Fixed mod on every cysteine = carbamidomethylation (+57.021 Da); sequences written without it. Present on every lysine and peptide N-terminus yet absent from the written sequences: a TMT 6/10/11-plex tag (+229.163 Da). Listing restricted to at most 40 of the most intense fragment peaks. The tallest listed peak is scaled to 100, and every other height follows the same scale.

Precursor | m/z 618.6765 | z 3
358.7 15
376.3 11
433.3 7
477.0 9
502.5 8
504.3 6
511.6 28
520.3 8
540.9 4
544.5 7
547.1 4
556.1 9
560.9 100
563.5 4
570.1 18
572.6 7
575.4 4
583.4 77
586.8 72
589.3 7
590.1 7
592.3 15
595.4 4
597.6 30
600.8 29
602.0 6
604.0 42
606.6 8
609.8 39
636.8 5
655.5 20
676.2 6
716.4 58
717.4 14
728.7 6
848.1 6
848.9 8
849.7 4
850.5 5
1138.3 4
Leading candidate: ENHLAASSVPDQK [0.99]
Formula: C74[13C]8H134N20[15N]2O26
Theoretical neutral mass: 1853.0049 Da
Precursor mass error: +1.5 ppm
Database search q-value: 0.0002
Taxon: Homo sapiens
Precursor neutral mass: 1853.008 Da
Order not shown by the fragments: E1-A6, P10-D11
Labelled peaks:
mz,ion
358.7,y_4^2
376.3,y_1
433.3,b_6^2
477.0,b_7^2
504.3,y_2
520.3,b_8^2
560.9,b_9-H2O^2
570.1,b_9^2
592.3,b_3-H2O
609.8,b_10-H2O^2 or b_10-NH3^2
716.4,y_4
717.4,y_4 iso1

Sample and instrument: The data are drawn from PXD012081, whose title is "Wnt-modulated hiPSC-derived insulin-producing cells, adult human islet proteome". Derived from Homo sapiens. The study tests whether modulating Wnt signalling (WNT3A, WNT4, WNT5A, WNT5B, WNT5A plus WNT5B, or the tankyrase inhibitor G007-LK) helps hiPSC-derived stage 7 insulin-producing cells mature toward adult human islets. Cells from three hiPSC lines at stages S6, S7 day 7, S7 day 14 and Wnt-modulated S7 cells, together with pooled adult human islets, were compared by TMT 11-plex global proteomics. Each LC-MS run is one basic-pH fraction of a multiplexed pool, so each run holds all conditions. Sample details: run type: fraction series; material: hiPSC-derived pancreatic endocrine cells and adult pancreatic islets (mixed in TMT pool); extract: basic pH reversed-phase peptide fraction. Proteolysis: trypsin. Instrument: Orbitrap Fusion; fragmentation: CID. Fragment masses are of low resolution, good to about 0.5 m/z.